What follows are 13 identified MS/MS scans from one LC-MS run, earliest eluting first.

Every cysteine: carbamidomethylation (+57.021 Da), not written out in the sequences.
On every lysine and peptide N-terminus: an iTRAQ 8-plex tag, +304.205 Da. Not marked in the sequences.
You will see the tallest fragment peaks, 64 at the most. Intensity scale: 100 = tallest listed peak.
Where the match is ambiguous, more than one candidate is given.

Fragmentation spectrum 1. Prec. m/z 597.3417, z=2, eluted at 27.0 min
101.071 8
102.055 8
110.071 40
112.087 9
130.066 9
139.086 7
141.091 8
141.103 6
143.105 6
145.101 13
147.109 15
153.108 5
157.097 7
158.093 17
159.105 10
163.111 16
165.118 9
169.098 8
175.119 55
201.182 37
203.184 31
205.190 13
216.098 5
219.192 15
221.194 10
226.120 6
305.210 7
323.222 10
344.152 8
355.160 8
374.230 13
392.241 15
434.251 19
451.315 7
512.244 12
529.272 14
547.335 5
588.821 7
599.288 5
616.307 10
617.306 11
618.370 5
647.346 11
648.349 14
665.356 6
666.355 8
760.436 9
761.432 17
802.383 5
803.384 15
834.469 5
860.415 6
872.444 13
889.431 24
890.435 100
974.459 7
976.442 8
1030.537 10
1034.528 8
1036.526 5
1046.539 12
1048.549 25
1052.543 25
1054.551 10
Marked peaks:
immonium Q	101.071
immonium E	102.055
immonium R-17	112.087
y1-17	158.093
y1	175.119
intact tag	305.210
b1	434.251
b2	547.335
prec-17^2	588.821
b3	618.370
y6	647.346
y7	760.436
ID: ELASQVSR
Confidence in the match: fairly confident
Precursor mass error: -2.5 ppm; Share of listed intensity explained: 18%; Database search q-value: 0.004

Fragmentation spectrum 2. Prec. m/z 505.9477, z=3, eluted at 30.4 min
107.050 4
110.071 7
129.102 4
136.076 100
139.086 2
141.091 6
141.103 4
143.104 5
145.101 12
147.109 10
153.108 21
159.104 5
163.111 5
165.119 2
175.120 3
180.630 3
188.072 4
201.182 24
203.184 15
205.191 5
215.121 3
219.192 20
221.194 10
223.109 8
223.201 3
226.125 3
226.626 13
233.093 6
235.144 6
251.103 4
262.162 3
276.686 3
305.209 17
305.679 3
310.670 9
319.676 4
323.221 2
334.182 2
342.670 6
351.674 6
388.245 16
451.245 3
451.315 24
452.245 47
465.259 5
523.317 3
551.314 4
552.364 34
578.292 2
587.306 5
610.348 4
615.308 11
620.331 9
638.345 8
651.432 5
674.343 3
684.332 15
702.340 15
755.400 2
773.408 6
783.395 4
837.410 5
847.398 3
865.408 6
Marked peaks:
immonium Y	136.076
int(YS-28)	223.109
int(YS-18)	233.093
int(YS)	251.103
y2^2	276.686
intact tag	305.209
y1	451.315
b1	452.245
b2-64	551.314
y2	552.364
a2	587.306
b2	615.308
b3-64	638.345
y3	651.432
a3	674.343
b3-18	684.332
b3	702.340
a4	837.410
b4-18	847.398
b4	865.408
ID: M[+15.9949]YSYVTK
Confidence in the match: confident
Precursor mass error: -3.4 ppm; Share of listed intensity explained: 53%; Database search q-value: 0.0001

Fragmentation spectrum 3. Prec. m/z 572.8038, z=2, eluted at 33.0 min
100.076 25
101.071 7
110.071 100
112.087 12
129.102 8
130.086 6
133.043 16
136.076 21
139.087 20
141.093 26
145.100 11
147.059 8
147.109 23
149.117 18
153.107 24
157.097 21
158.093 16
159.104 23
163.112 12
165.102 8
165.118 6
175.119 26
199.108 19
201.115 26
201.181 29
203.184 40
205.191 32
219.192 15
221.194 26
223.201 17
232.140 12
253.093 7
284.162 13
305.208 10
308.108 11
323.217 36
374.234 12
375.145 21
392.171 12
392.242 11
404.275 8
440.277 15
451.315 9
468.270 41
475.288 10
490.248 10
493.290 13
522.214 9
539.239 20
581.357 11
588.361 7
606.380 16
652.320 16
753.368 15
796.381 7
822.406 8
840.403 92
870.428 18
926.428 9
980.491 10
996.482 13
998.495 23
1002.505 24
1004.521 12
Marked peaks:
immonium R-17	112.087
immonium C(cam)	133.043
y1-17	158.093
y1	175.119
y2	232.140
y3-17	375.145
y3	392.171
b1	392.242
b2-18	475.288
b2	493.290
y4-17	522.214
y4	539.239
b3-18	588.361
b3	606.380
y5	652.320
y6	753.368
ID: STLFCGR
Confidence in the match: confident
Precursor mass error: -7.2 ppm; Share of listed intensity explained: 19%; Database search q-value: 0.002

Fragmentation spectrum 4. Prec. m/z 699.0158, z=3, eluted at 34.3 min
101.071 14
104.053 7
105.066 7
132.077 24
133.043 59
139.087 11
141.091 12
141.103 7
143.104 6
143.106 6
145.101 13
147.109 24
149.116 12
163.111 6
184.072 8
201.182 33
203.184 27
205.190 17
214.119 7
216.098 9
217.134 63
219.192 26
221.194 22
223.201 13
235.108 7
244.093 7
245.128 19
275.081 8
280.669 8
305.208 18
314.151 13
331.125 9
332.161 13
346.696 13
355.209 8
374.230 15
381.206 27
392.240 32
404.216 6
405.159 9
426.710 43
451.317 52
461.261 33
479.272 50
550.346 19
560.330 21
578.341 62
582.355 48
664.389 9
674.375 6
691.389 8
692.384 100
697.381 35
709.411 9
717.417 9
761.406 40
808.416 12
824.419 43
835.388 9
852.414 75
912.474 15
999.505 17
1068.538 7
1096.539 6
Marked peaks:
immonium Q	101.071
immonium M	104.053
immonium C(cam)	133.043
int(VN)	214.119
int(SQ)	216.098
int(PF-28)	217.134
int(FS)	235.108
int(QD)	244.093
int(PF)	245.128
int(NC)	275.081
intact tag	305.208
int(PFS-18)	314.151
int(SQD)	331.125
int(PFS)	332.161
b1	392.240
y4-18^2	404.216
int(CPF)	405.159
y1	451.317
b2-18	461.261
b2	479.272
a3	550.346
b3-18	560.330
b3	578.341
y2	582.355
a4	664.389
b4-18	674.375
b4	692.384
y3	697.381
y4-17	808.416
a5	824.419
b5-17	835.388
b5	852.414
y5	912.474
y6	999.505
a7	1068.538
b7	1096.539
ID: SSVNCPFSSQDMK
Confidence in the match: confident
Precursor mass error: -3.8 ppm; Share of listed intensity explained: 67%; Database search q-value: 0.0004

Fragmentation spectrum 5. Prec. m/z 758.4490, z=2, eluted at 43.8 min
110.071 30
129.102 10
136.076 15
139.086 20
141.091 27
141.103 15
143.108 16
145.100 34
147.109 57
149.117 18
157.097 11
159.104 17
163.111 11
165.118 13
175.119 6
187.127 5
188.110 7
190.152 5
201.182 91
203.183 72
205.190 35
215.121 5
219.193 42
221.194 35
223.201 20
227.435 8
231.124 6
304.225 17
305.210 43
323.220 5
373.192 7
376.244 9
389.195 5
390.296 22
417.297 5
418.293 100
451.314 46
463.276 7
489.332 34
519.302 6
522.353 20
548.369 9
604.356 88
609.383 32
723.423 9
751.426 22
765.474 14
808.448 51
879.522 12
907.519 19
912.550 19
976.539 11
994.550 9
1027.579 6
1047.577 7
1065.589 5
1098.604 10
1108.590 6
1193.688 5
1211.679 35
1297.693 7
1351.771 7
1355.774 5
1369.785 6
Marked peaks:
intact tag	305.210
a1	390.296
b1	418.293
y1	451.314
b2	489.332
y2	522.353
b3	604.356
y3	609.383
b4	751.426
y5	765.474
b5	808.448
a6	879.522
b6	907.519
y6	912.550
b7-18	976.539
b7	994.550
y7	1027.579
b8-18	1047.577
b8	1065.589
y8	1098.604
ID: LADFGVSAK
Confidence in the match: confident
Precursor mass error: -5.5 ppm; Share of listed intensity explained: 42%; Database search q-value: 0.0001

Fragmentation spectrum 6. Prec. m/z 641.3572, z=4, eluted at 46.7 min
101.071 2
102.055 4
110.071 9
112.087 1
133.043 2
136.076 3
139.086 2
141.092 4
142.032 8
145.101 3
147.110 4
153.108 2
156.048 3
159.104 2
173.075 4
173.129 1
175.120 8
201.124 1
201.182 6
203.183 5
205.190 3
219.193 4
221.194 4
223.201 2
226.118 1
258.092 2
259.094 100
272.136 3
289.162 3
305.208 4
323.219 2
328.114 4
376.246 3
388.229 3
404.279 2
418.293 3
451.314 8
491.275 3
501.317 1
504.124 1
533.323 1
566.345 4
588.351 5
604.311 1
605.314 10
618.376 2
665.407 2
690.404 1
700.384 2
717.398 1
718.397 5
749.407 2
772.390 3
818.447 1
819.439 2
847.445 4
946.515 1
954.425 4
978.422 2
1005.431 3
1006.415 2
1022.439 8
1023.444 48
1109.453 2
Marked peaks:
immonium Q	101.071
immonium E	102.055
immonium H	110.071
b1	376.246
y4-18^2	388.229
y1	451.314
b2	491.275
y6-18^2	501.317
y2	566.345
b3	605.314
y3	665.407
a4	690.404
b4-18	700.384
b4	718.397
b12^2	772.390
b5	847.445
b6	946.515
ID: ADNIEVFAQGHGIIQVDK
Confidence in the match: confident
Precursor mass error: -2.6 ppm; Share of listed intensity explained: 19%; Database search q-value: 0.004

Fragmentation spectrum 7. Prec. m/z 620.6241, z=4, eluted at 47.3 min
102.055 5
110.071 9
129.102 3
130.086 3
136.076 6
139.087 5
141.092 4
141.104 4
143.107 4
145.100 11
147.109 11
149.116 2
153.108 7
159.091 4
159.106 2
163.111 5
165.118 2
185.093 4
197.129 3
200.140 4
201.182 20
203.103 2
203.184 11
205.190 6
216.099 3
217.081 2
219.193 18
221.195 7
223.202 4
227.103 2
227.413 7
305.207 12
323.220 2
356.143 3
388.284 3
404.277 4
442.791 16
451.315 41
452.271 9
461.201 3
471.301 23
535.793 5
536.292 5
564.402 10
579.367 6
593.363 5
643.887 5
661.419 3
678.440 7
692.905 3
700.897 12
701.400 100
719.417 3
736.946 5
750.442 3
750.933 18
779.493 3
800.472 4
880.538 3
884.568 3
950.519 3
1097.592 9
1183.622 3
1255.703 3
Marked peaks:
int(TT-18)	185.093
int(TT)	203.103
int(TN)	216.099
int(TD)	217.081
b2^2	442.791
y1	451.315
int(PFTD)	461.201
b3^2	471.301
y2	564.402
b5^2	593.363
b6^2	643.887
y3-17	661.419
y3	678.440
b7^2	701.400
b8^2	750.933
y4	779.493
b9^2	800.472
y5	880.538
b2	884.568
ID: FKGPFTDVVTTNLK
Confidence in the match: confident
Precursor mass error: +2.4 ppm; Share of listed intensity explained: 49%; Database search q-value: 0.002

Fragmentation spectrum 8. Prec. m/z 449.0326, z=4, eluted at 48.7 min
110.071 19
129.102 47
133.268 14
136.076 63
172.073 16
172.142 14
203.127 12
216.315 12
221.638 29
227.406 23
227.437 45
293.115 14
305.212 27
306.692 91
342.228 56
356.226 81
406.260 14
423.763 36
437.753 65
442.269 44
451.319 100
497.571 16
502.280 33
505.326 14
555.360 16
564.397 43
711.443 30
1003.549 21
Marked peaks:
immonium H	110.071
immonium Y	136.076
b1^2	221.638
int(YE)	293.115
intact tag	305.212
b3^2	306.692
b4^2	356.226
b5^2	437.753
b1	442.269
y1	451.319
b6^2	502.280
b2	555.360
y2	564.397
b4	711.443
b6	1003.549
ID: HLGVYELLLK
Confidence in the match: confident
Precursor mass error: -3.3 ppm; Share of listed intensity explained: 68%; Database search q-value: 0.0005

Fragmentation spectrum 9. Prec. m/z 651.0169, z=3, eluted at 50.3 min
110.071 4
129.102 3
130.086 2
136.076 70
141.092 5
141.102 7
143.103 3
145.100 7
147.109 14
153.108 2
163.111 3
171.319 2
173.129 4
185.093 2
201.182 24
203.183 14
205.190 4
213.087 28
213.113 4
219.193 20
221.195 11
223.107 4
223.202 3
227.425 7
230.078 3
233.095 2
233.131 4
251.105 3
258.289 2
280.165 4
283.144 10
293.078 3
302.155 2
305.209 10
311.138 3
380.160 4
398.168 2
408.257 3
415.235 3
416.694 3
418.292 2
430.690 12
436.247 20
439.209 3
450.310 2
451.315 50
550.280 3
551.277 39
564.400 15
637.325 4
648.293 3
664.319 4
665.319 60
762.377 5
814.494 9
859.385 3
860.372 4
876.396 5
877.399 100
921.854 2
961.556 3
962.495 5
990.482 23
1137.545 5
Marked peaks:
immonium Y	136.076
int(PD-28)	185.093
int(PD)	213.087
int(DN)	230.078
int(FY-28)	283.144
intact tag	305.209
int(FY)	311.138
int(FYS-18)	380.160
int(FYS)	398.168
a1	408.257
b1	436.247
y1	451.315
b2	551.277
y2	564.400
a3	637.325
b3-17	648.293
b3	665.319
b4	762.377
y4	814.494
b5-18	859.385
b5-17	860.372
b5	877.399
y5	961.556
b6	990.482
b7	1137.545
ID: MDNPDIFYSLK
Confidence in the match: confident
Precursor mass error: -4.8 ppm; Share of listed intensity explained: 70%; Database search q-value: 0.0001

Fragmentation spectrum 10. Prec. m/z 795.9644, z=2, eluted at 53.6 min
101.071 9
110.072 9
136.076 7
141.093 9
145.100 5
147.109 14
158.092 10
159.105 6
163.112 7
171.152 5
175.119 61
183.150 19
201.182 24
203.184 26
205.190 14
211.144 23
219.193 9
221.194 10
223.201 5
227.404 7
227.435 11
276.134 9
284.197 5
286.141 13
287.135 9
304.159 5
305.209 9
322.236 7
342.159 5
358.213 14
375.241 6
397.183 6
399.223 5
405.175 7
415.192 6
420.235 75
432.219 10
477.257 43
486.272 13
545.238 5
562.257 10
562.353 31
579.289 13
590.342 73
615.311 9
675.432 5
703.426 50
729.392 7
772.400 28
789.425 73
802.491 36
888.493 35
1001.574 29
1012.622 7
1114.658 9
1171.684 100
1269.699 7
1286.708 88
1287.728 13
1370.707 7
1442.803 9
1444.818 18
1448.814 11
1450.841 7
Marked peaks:
immonium Q	101.071
y1-17	158.092
y1	175.119
int(PI-28)	183.150
int(PI)	211.144
int(FQ)	276.134
int(GLI)	284.197
y2-17	287.135
y2	304.159
intact tag	305.209
int(PIF)	358.213
int(FQE)	405.175
y3-17	415.192
b1	420.235
y3	432.219
b2	477.257
int(PIFQ)	486.272
y4-17	562.257
a3	562.353
y4	579.289
b3	590.342
int(PIFQE)	615.311
a4	675.432
b4	703.426
y6-17	772.400
y6	789.425
b5	802.491
y7	888.493
y8	1001.574
b7	1012.622
y9	1114.658
y10	1171.684
ID: DGLIVPIFQER
Confidence in the match: fairly confident
Precursor mass error: +3.7 ppm; Share of listed intensity explained: 69%; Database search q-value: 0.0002

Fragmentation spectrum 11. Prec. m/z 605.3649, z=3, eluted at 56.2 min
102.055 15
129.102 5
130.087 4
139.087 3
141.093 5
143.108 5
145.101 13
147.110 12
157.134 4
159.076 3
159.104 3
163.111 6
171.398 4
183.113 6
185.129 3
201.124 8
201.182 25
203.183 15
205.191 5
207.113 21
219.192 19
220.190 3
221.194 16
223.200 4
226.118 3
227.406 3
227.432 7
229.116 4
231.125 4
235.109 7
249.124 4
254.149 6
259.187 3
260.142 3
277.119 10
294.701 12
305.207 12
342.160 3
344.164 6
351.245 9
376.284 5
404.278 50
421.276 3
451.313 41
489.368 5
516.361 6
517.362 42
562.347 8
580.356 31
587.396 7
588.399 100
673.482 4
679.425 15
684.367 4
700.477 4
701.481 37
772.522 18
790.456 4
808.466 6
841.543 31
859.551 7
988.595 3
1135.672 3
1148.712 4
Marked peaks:
immonium E	102.055
int(LA-28)	157.134
int(AS)	159.076
int(LA)	185.129
int(EV-28)	201.124
int(EV)	229.116
a1	376.284
b1	404.278
y1	451.313
a2	489.368
b2	517.362
y2-18	562.347
y2	580.356
b3	588.399
a4	673.482
y3	679.425
b4	701.481
b5	772.522
y4-18	790.456
y4	808.466
b6-18	841.543
b6	859.551
ID: VLALASFEVEK
Confidence in the match: confident
Precursor mass error: -4.5 ppm; Share of listed intensity explained: 59%; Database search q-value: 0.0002

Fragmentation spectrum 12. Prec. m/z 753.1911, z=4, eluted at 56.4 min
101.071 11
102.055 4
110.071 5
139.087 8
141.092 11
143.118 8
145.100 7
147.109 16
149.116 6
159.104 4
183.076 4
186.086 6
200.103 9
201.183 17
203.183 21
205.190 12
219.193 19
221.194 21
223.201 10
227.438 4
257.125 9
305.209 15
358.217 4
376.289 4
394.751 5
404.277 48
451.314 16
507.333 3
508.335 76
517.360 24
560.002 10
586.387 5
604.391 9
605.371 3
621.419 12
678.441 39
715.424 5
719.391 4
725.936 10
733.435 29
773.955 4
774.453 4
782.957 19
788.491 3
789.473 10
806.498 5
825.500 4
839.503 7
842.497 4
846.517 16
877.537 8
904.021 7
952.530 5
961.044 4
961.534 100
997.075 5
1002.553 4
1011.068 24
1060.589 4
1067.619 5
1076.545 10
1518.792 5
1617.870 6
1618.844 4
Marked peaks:
immonium Q	101.071
immonium E	102.055
int(AQG)	257.125
intact tag	305.209
b1	404.277
y1	451.314
y2	508.335
b2	517.360
b3-18	586.387
b3	604.391
y3	621.419
y4	678.441
b4-18	715.424
b4	733.435
b9-17^2	773.955
b9-17^2 13C	774.453
y5-17	789.473
y5	806.498
b5	846.517
y6	877.537
b12-17^2	952.530
b12^2	961.044
ID: VISELNGKNIEDVIAQGIGK
Confidence in the match: confident
Precursor mass error: -9.5 ppm; Share of listed intensity explained: 45%; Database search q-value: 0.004

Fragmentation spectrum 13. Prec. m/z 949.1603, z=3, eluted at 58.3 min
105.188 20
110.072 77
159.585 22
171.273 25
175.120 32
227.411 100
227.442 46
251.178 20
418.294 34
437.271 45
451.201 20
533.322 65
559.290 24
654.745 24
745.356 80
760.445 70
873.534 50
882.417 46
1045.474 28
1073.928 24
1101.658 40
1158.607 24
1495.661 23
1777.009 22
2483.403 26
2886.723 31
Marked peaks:
immonium H	110.072
y1	175.120
b1	418.294
b2	533.322
y5	559.290
y7	745.356
b4	760.445
b5	873.534
y8	882.417
y9	1045.474
b7	1101.658
ID: LDINLLDNVVNCLYHGEGAQQR
Confidence in the match: fairly confident
Precursor mass error: +3.4 ppm; Share of listed intensity explained: 54%; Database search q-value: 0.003

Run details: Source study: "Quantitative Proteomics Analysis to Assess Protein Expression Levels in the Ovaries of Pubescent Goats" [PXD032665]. The specimen is from Capra hircus. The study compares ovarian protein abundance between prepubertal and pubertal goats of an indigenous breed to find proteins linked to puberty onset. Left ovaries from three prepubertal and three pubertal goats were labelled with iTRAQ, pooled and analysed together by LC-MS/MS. Experimental condition: strain: Anhui white goat; material: ovary; itraq mix: prepubertal and pubertal ovaries. Peptides were produced with trypsin as the protease. What were the spectra measured on? Q Exactive HF.